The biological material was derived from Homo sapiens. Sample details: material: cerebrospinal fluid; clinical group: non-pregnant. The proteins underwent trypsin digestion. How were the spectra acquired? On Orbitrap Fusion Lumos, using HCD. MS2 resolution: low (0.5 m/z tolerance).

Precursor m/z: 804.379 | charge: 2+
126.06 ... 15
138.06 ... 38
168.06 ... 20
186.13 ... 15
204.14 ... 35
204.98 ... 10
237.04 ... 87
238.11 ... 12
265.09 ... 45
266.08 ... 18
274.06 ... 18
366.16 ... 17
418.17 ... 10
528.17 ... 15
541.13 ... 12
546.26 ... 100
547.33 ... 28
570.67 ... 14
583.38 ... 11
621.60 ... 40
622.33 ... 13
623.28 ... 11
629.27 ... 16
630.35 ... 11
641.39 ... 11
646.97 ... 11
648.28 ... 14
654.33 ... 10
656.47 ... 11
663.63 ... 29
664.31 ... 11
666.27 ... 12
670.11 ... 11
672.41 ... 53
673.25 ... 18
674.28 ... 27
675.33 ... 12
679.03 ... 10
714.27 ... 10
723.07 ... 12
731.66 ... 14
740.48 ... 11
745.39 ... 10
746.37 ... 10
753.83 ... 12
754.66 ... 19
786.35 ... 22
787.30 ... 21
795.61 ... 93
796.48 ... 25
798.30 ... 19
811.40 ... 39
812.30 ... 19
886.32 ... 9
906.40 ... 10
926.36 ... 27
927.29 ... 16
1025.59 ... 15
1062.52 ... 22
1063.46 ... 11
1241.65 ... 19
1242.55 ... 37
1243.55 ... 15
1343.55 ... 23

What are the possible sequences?
TYTCNVDHKPSNTK (99%)

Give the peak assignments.
237.04 = a2, 265.09 = b2, 366.16 = b3, 546.26 = y5, 547.33 = y5+i, 621.60 = y11^2, 654.33 = a6, 664.31 = b6-H2O, 672.41 = y12^2, 674.28 = y6, 675.33 = y6+i, 753.83 = y13^2, 795.61 = parent-H2O^2, 811.40 = y7, 812.30 = y7+i, 926.36 = y8, 927.29 = y8+i, 1025.59 = y9, 1062.52 = b9, 1063.46 = b9+i, 1242.55 = y11, 1243.55 = y11+i, 1343.55 = y12 or b12-NH3

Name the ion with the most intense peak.
m/z: 546.26 | Ion: y5 | Description: the last 5 residues (PSNTK), charge 1+

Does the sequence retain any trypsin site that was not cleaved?
There are none.

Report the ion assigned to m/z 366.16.
Identity of m/z 366.16: b3 - the first 3 residues (TYT), charge 1+.